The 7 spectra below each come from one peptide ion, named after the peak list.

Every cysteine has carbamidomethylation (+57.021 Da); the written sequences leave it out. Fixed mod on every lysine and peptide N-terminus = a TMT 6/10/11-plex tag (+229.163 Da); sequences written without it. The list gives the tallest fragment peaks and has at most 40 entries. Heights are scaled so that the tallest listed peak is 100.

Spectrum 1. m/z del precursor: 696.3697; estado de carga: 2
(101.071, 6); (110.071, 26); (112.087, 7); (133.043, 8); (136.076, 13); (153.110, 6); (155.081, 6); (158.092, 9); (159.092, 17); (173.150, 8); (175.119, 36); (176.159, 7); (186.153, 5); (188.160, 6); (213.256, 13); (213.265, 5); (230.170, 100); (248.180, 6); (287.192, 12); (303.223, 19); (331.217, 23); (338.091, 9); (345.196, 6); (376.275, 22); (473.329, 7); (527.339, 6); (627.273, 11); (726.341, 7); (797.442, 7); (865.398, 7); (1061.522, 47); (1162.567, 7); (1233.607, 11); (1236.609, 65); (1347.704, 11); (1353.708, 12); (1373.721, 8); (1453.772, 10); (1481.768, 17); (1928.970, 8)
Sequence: TPVLGCCISR
Posterior probability: 90%
Calculated mass: 1390.7264 Da
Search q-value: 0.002
Protein's organism: Homo sapiens
Peak labels: y1 = 175.119; y7 = 865.398; y9 = 1061.522; b1 = 331.217; b3 = 527.339; y1-NH3 = 158.092; a1 = 303.223; imm. R-NH3 = 112.087; imm. C(cam) = 133.043; tag ion = 230.170

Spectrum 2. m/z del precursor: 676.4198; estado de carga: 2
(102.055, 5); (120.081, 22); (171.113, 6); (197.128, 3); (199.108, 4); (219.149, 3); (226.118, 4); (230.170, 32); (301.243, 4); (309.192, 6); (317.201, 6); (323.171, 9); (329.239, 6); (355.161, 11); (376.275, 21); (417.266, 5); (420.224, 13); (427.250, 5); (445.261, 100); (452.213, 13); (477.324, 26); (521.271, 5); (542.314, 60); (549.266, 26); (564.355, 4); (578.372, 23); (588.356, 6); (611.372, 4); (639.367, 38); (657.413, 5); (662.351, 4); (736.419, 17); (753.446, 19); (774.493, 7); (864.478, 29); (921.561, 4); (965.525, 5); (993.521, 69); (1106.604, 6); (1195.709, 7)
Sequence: VFQALSTK
Posterior probability: 90%
Calculated mass: 1350.8277 Da
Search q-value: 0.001
Protein's organism: Homo sapiens
Peak labels: y1 = 376.275; y2 = 477.324; y3 = 564.355; b1 = 329.239; a1 = 301.243; imm. F = 120.081; tag ion = 230.170

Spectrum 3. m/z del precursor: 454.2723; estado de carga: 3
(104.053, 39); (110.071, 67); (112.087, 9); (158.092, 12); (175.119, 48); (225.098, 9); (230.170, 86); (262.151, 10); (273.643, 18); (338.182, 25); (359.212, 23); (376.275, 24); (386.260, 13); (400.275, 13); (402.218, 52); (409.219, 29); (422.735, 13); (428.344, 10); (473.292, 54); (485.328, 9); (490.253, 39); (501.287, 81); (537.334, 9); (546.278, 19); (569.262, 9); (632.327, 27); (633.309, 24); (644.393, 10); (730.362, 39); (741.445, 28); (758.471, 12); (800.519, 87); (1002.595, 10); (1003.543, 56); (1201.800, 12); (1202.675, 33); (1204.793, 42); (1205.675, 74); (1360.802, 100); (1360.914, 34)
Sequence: EMIPERK
Posterior probability: 90%
Calculated mass: 1359.7950 Da
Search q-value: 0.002
Protein's organism: Homo sapiens
Peak labels: y1 = 376.275; y4 = 758.471; y6 = 1002.595; b1 = 359.212; b2 = 490.253; y3-NH3 = 644.393; y4-NH3 = 741.445; precursor = 1360.802; imm. M = 104.053; imm. R-NH3 = 112.087; tag ion = 230.170

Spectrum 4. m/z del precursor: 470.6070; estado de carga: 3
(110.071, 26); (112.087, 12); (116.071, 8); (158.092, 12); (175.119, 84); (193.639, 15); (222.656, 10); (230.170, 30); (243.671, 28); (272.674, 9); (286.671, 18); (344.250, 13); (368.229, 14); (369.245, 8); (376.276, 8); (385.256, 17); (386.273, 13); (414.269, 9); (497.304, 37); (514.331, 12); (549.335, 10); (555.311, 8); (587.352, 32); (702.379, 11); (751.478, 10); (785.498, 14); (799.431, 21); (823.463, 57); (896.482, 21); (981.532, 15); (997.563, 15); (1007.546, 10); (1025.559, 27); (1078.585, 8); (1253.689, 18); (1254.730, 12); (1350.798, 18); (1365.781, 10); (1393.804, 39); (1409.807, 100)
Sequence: RQPPDTTPLR
Posterior probability: 99%
Calculated mass: 1408.7990 Da
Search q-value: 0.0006
Protein's organism: Homo sapiens
Peak labels: y1 = 175.119; y3 = 385.256; y5 = 587.352; y6 = 702.379; y7 = 799.431; y8 = 896.482; b1 = 386.273; b1++ = 193.639; b2 = 514.331; b5 = 823.463; b7 = 1025.559; y1-NH3 = 158.092; y3-NH3 = 368.229; b2-NH3 = 497.304; b7-H2O = 1007.546; a7 = 997.563; precursor = 1409.807; imm. R-NH3 = 112.087; tag ion = 230.170

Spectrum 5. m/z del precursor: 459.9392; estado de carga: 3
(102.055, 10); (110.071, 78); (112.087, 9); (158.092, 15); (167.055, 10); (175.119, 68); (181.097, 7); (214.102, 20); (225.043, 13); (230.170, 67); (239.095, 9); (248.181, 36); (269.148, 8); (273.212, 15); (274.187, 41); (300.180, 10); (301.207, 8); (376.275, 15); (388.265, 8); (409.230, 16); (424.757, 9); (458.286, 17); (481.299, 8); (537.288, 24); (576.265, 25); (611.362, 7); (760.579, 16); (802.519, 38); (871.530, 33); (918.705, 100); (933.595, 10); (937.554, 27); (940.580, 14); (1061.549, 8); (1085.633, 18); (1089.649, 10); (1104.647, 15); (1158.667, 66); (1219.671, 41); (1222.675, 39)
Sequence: CKTLQNR
Posterior probability: 90%
Calculated mass: 1376.7964 Da
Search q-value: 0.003
Protein's organism: Homo sapiens
Peak labels: y1 = 175.119; b3++ = 424.757; b4++ = 481.299; b5 = 1089.649; y1-NH3 = 158.092; imm. R-NH3 = 112.087; tag ion = 230.170

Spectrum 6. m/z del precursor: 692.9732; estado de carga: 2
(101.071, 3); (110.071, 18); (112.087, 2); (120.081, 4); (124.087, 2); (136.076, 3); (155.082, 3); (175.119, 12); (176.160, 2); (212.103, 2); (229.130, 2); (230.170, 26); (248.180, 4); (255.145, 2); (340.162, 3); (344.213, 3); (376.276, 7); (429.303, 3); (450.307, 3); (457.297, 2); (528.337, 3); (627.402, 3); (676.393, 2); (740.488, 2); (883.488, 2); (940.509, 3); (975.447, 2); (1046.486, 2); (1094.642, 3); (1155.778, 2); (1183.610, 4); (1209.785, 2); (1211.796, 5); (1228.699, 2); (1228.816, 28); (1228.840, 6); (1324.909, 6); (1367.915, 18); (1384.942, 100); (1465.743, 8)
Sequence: GGLGLILKR
Posterior probability: 90%
Calculated mass: 1383.9331 Da
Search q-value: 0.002
Protein's organism: Homo sapiens
Peak labels: y1 = 175.119; b2 = 344.213; b3 = 457.297; b5 = 627.402; b6 = 740.488; a3 = 429.303; precursor = 1384.942; imm. R-NH3 = 112.087; tag ion = 230.170

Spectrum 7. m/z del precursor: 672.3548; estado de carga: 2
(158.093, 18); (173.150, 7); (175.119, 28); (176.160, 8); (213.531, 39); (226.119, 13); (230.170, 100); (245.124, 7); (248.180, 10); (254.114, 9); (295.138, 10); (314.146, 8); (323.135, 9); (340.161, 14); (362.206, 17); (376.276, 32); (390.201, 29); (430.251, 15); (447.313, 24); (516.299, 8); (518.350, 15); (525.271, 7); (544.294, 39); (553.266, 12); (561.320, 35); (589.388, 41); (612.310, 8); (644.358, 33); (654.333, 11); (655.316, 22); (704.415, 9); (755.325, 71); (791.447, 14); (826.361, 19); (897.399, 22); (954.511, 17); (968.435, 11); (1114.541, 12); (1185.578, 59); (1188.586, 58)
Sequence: CYSDAAAK
Posterior probability: 99%
Calculated mass: 1342.6957 Da
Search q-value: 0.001
Protein's organism: Homo sapiens
Peak labels: y1 = 376.276; y2 = 447.313; y3 = 518.350; y4 = 589.388; y5 = 704.415; y6 = 791.447; y7 = 954.511; b1 = 390.201; b2 = 553.266; b4 = 755.325; b5 = 826.361; b6 = 897.399; b7 = 968.435; a1 = 362.206; a2 = 525.271; tag ion = 230.170

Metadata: Species sampled: Homo sapiens. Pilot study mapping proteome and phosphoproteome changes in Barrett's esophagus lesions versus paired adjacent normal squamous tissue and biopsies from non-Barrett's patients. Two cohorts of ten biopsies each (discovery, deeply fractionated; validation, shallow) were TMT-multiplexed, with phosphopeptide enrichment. Biopsies lysed in 8 M urea, homogenized, reduced/alkylated, trypsin digested, TMT-11plex labelled and pooled; offline reverse-phase fractionation (discovery cohort); TiO2 phosphopeptide enrichment; Easy nLC 1200 nanoflow LC on Q Exactive HF-X, HCD; MaxQuant search. Protein cleavage by trypsin. Mass spectrometer used: Q Exactive HF-X. Note that fragments of known charge are reported as if singly charged.